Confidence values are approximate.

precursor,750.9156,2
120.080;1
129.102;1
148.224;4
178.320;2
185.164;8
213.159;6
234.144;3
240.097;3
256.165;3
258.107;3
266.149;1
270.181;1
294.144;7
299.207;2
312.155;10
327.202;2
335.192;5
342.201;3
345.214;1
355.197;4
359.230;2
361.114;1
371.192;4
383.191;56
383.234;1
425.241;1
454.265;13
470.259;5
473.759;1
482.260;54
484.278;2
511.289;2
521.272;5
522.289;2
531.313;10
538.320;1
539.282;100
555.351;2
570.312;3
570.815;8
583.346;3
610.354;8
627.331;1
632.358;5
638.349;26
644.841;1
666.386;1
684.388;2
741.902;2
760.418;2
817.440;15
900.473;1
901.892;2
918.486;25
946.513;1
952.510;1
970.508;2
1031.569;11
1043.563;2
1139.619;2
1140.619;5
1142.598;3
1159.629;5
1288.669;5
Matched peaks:
* 234.144 = y2
* 335.192 = y3
* 531.313 = y5
* 632.358 = y6
* 760.418 = y7
* 817.440 = y8
* 918.486 = y9
* 1031.569 = y10
* 1159.629 = y11
* 1288.669 = y12
* 644.841 = y12²⁺
* 213.159 = b2
* 342.201 = b3
* 470.259 = b4
* 583.346 = b5
* 684.388 = b6
* 970.508 = b9
* 129.102 = y1-H2O
* 900.473 = y9-H2O
* 1142.598 = y11-NH3
* 666.386 = b6-H2O
* 952.510 = b9-H2O
* 185.164 = a2
* 555.351 = a5
* 741.902 = precursor-H2O²⁺
* 371.192 = internal LEQ
* 484.278 = internal LEQL
ID: VLEQLTGQTPVTSK
Reliability: confident, 99%
Mods: none
Elemental formula: C65H113N17O23
Error: -1.9 ppm
Backbone bonds with an ion: 10 of 13
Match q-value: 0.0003
Order taken from the database: V1-L2, P10-V11, S13-K14

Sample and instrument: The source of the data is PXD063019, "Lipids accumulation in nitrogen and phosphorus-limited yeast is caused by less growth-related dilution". Species in the dataset: Yarrowia lipolytica and Rhodotorula toruloides. Recorded for this sample: strain: IFO0880; material: cells; method: label-free data-dependent acquisition, Orbitrap Fusion Lumos. Protease for the digest: trypsin. The peptide ions were fragmented by HCD.